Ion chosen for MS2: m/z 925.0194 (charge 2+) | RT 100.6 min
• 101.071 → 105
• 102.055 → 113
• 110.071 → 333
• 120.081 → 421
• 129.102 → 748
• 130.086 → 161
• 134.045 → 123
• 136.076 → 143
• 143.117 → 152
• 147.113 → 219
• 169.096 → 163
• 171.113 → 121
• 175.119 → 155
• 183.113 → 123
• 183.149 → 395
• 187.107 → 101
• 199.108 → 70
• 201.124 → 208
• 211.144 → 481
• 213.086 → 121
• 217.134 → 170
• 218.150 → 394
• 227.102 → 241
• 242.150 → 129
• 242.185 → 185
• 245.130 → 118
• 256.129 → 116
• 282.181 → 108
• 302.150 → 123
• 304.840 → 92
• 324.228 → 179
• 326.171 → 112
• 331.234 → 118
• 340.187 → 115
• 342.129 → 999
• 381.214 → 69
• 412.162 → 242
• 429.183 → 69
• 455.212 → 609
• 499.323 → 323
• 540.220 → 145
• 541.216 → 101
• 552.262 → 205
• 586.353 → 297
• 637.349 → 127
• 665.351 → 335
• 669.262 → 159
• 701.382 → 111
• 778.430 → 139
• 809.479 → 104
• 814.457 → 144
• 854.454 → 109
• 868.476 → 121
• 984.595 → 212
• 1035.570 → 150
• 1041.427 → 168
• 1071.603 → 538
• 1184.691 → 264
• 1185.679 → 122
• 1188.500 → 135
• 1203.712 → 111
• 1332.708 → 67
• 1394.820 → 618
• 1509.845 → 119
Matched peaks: 102.055 [imm. E] | 143.117 [internal-GL-CO] | 169.096 [internal-PA] | 171.113 [internal-GL] | 183.149 [a2] | 199.108 [internal-PE-CO] | 201.124 [y2-NH3] | 211.144 [b2] | 213.086 [internal-DP] | 218.150 [y2] | 227.102 [internal-PE] | 242.185 [internal-LK] | 256.129 [internal-SPA] | 282.181 [internal-PAL] | 324.228 [internal-PLL] | 326.171 [internal-DPL] | 331.234 [y3] | 340.187 [b3] | 342.129 [internal-PED] | 455.212 [b4] | 499.323 [y5] | 552.262 [b5] | 586.353 [y6] | 665.351 [b6] | 701.382 [y7] | 778.430 [b7] | 814.457 [y8] | 868.476 [y17^2+] | 1035.570 [b10] | 1071.603 [y11] | 1184.691 [y12] | 1332.708 [b13-H2O] | 1394.820 [y14] | 1509.845 [y15]
Leading candidate: LPEDPLLSGLLDSPALKA 99%
Formula: C84H141N19O27 | Calculated monoisotopic mass: 1848.0244 Da | Precursor mass error: -0.1 ppm | Share of listed intensity explained: 62% | Protein's organism: Homo sapiens | Measured neutral mass: 1848.024 Da

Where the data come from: The sample under study is from Homo sapiens. Conditions of this sample: material: liver tissue; method: LC-MS/MS, Q Exactive HF. How were the ions fragmented? By HCD.